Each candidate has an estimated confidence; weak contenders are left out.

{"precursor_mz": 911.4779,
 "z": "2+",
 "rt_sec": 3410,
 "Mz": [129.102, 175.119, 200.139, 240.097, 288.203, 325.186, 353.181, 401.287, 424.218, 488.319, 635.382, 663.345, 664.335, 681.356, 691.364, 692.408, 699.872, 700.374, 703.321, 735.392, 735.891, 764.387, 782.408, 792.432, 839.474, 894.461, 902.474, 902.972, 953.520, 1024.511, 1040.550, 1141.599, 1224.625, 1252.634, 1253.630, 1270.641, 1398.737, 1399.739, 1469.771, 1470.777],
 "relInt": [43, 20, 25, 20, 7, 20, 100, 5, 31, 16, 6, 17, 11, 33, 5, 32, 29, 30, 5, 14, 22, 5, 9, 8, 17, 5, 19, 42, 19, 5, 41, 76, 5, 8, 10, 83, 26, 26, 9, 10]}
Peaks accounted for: 175.119: y1, 200.139: internal AK, 240.097: b2, 288.203: y2, 325.186: a3, 353.181: b3, 401.287: y3, 424.218: b4, 488.319: y4, 635.382: y5, 663.345: b6-H2O, 664.335: b6-NH3, 681.356: b6, 691.364: y12-NH3^2, 692.408: y6, 699.872: y12^2, 700.374: y12^2 isotope, 735.392: y13^2, 735.891: y13^2 isotope, 764.387: b7-H2O, 782.408: b7, 839.474: y7, 902.474: parent-H2O^2, 902.972: parent-NH3^2, 953.520: y8, 1040.550: y9, 1141.599: y10, 1252.634: y11-H2O, 1253.630: y11-H2O isotope, 1270.641: y11, 1398.737: y12, 1399.739: y12 isotope, 1469.771: y13, 1470.777: y13 isotope
Best candidate: [Gln->pyro-Glu]-QQLAKETSNFGFSLLR
Match probability: 0.99
Elemental formula: C82H128N22O25; Error: -0.5 ppm; Explained intensity: 92%; Bonds covered: 14 of 15; From protein: Protein Z-dependent protease inhibitor (SERPINA10, Q9UK55); Position in protein: 73-88; Precursor neutral mass: 1820.941 Da; Order taken from the database: Q1-Q2

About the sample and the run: The sample derives from Homo sapiens. Protease: trypsin. Fragmented by HCD.